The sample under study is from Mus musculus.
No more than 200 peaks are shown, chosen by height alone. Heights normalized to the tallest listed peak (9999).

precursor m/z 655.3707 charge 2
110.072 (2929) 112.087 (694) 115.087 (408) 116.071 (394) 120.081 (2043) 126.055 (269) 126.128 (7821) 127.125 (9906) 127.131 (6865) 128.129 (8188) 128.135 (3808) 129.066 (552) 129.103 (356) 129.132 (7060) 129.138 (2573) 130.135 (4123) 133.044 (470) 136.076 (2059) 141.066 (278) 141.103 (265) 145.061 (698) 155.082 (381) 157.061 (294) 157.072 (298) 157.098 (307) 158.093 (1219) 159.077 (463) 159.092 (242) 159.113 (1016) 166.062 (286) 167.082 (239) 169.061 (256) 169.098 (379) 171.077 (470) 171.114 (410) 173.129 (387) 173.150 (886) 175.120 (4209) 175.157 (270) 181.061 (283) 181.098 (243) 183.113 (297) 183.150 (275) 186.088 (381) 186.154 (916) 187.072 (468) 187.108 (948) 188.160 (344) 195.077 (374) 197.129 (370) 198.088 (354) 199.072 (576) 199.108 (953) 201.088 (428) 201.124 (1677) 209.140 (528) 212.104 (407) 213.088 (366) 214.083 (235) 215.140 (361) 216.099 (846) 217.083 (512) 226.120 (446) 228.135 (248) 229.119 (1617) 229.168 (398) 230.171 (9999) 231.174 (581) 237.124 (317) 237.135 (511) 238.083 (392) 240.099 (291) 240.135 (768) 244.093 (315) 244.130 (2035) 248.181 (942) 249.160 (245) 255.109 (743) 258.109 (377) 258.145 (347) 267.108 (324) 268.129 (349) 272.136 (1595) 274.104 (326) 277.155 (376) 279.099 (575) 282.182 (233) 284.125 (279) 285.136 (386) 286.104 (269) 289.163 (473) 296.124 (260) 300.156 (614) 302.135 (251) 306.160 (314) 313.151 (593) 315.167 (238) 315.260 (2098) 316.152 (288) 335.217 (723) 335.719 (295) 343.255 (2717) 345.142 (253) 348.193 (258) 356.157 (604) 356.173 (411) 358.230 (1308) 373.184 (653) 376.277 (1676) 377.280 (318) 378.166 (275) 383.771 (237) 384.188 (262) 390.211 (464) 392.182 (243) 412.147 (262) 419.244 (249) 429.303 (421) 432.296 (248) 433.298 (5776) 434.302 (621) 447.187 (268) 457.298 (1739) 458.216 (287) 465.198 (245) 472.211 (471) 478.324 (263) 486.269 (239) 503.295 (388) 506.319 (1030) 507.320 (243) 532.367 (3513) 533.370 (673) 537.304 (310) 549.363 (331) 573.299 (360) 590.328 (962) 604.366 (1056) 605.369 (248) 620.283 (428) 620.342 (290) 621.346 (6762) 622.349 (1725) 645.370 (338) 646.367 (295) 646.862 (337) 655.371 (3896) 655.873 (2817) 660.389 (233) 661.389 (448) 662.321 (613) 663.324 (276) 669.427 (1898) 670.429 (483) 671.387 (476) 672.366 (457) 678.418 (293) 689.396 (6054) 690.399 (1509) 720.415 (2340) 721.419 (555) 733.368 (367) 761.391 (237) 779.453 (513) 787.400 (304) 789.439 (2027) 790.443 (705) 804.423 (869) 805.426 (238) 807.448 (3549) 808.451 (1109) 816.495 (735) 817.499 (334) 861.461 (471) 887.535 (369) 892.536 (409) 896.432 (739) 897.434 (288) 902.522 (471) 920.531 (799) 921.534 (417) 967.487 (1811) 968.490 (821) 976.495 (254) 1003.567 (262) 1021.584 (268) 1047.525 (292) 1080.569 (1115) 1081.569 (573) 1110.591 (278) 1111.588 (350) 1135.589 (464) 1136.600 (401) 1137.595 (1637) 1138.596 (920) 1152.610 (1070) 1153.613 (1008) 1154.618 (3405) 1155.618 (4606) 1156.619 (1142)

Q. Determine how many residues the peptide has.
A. A total of 9 residues.

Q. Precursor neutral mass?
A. 1308.727 Da. Working: subtract the proton mass 1.00728 from the m/z, then multiply by 2.

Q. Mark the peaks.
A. [(175.120, "y1+"), (289.163, "y2+"), (390.211, "y3+"), (503.295, "y4+"), (590.328, "y5+"), (689.396, "y6+"), (804.423, "y7+"), (967.487, "y8+"), (343.255, "b1+"), (506.319, "b2+"), (621.346, "b3+"), (720.415, "b4+"), (807.448, "b5+"), (920.531, "b6+"), (1021.584, "b7+"), (158.093, "y1-NH3+"), (272.136, "y2-NH3+"), (373.184, "y3-NH3+"), (486.269, "y4-NH3+"), (573.299, "y5-NH3+"), (671.387, "y6-H2O+"), (672.366, "y6-NH3+"), (787.400, "y7-NH3+"), (789.439, "b5-H2O+"), (902.522, "b6-H2O+"), (1003.567, "b7-H2O+"), (315.260, "a1+"), (478.324, "a2+"), (779.453, "a5+"), (892.536, "a6+"), (646.862, "precursor-NH3++"), (655.371, "precursor++"), (284.125, "N(+0.98)VS-H2O internal"), (302.135, "N(+0.98)VS internal"), (378.166, "YN(+0.98)V internal"), (465.198, "YN(+0.98)VS internal"), (112.087, "Imm-R-NH3"), (136.076, "Imm-Y"), (230.171, "whole tag"), (126.128, "tag reporter"), (127.125, "tag reporter"), (127.131, "tag reporter"), (128.129, "tag reporter"), (128.135, "tag reporter"), (129.132, "tag reporter"), (129.138, "tag reporter"), (130.135, "tag reporter"), (231.174, "whole tag iso1"), (507.320, "b2+ iso1"), (622.349, "b3+ iso1"), (655.873, "precursor++ iso1"), (690.399, "y6+ iso1"), (721.419, "b4+ iso1"), (790.443, "b5-H2O+ iso1"), (805.426, "y7+ iso1"), (808.451, "b5+ iso1"), (921.534, "b6+ iso1"), (968.490, "y8+ iso1")]

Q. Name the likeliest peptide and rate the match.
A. (+229.16)-LYN(+0.98)VSLTNR
Est. probability: 99%